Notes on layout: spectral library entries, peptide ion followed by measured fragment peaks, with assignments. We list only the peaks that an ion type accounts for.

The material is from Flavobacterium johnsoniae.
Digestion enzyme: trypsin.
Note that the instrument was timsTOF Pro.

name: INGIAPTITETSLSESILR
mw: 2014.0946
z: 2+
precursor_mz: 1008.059
mz: [285.152, 356.193, 370.245, 381.215, 398.242, 441.284, 451.265, 452.250, 469.276, 488.315, 649.378, 650.343, 704.385, 752.460, 764.904, 780.459, 800.928, 817.486, 863.491, 881.503, 1005.561, 1235.647, 1546.835, 1617.868, 2015.109]
intensity: [11, 14, 11, 3, 4, 6, 2, 4, 2, 5, 2, 2, 5, 2, 2, 4, 3, 2, 2, 3, 6, 2, 9, 11, 100]
ion: ["b3", "int. NGIA", "a4", "b4-NH3", "b4", "a5", "b5-H2O", "b5-NH3", "b5", "y4", "b7-H2O", "b7-NH3", "y6", "a8", "y14-H2O++", "b8", "y15-NH3++", "y7", "b9-H2O", "b9", "y9", "y11", "y14", "y15", "p"]
Probability: 99%

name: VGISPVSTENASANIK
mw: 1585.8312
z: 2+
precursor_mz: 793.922
mz: [329.216, 339.200, 357.209, 454.267, 514.254, 615.816, 622.347, 640.355, 700.354, 715.890, 717.393, 846.434, 870.452, 947.476, 1034.521, 1133.590, 1230.633, 1231.636, 1317.662, 1586.837]
intensity: [23, 15, 19, 6, 4, 37, 7, 4, 5, 8, 13, 13, 5, 32, 11, 4, 14, 14, 42, 100]
ion: ["a4", "b4-H2O", "b4", "b5", "int. PVSTE", "y12++", "b7-H2O", "b7", "y7-NH3", "y14++", "y7", "y8", "b9", "y9", "y10", "y11", "y12", "y12 13C", "y13", "p"]
Probability: 99%

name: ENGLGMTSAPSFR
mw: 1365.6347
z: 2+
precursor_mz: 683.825
mz: [283.104, 301.113, 396.188, 409.218, 414.200, 453.211, 454.189, 489.242, 506.272, 562.281, 577.310, 602.260, 664.342, 765.389, 843.365, 896.424, 953.453, 1066.542, 1123.553, 1366.642]
intensity: [9, 7, 13, 4, 7, 25, 6, 12, 73, 8, 25, 6, 75, 99, 6, 31, 100, 9, 8, 39]
ion: ["b3-H2O", "b3", "b4-H2O", "y3", "b4", "b5-H2O", "b5-NH3", "y4-NH3", "y4", "y11++", "y5", "b6", "y6", "y7", "b9-H2O", "y8", "y9", "y10", "y11", "p"]
Probability: 99%